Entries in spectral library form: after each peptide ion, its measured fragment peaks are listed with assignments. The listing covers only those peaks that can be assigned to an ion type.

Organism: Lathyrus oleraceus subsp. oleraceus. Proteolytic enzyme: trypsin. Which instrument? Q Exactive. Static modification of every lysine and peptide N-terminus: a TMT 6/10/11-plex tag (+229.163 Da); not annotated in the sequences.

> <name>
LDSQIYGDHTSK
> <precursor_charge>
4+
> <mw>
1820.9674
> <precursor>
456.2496
m/z	relative abundance	Ion
110.072	63	imm. H
136.076	54	imm. Y
225.098	8	int. DH-CO
230.170	54	whole tag
239.114	6	int. HT
253.093	16	int. DH
310.114	13	int. GDH
315.259	17	a1
343.254	34	b1
376.275	32	y1
399.719	5	y5-H2O++
445.297	4	y2-H2O
458.281	100	b2
463.307	80	y2
473.178	7	int. YGDH
517.318	13	a3
527.302	19	b3-H2O
545.312	32	b3
546.350	6	y3-H2O
564.355	87	y3
645.377	32	a4
655.361	11	b4-H2O
673.372	48	b4
683.403	42	y4-H2O
701.416	24	y4
786.455	3	b5
855.451	19	y6-H2O
873.462	19	y6
1018.515	24	y7-H2O
1036.525	26	y7
$$$$
Posterior probability: 99%

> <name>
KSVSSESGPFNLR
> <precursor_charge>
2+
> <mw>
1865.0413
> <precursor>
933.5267
m/z	relative abundance	Ion
112.087	2	imm. R-NH3
158.092	2	y1-NH3
175.119	16	y1
230.170	28	whole tag
288.203	3	y2
359.170	3	int. PFN
385.219	4	y3-NH3
559.432	6	a1
587.429	10	b1
646.366	4	y5
674.460	6	b2
703.390	5	y6
745.534	3	a3
773.528	2	b3
789.930	3	b11++
790.422	17	y7
924.519	2	p-H2O++
1006.495	3	y9
1048.641	7	a6
1076.641	16	b6
1093.527	7	y10
1163.673	11	b7
1192.693	3	a8
1220.687	30	b8
1279.622	9	y12
1317.739	5	b9
1436.816	11	a10
1464.806	7	b10
1550.861	4	a11
1578.853	2	b11
1866.047	100	p
$$$$
Posterior probability: 99%

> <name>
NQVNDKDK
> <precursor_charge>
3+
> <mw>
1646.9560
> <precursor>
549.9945
m/z	relative abundance	Ion
230.170	100	whole tag
316.218	8	a1
344.213	24	b1
376.275	54	y1
444.277	8	a2
472.272	33	b2
473.292	4	y2-H2O
491.302	14	y2
530.805	4	y5-NH3++
543.346	9	a3
544.317	4	p-NH3+++
571.339	14	b3
652.883	4	y7++
685.383	11	b4
783.382	4	b5-NH3
800.411	28	b5
848.562	42	y3
1077.631	13	y5
1176.695	6	y6
1272.691	22	b7
1647.964	97	p
$$$$
Posterior probability: 99%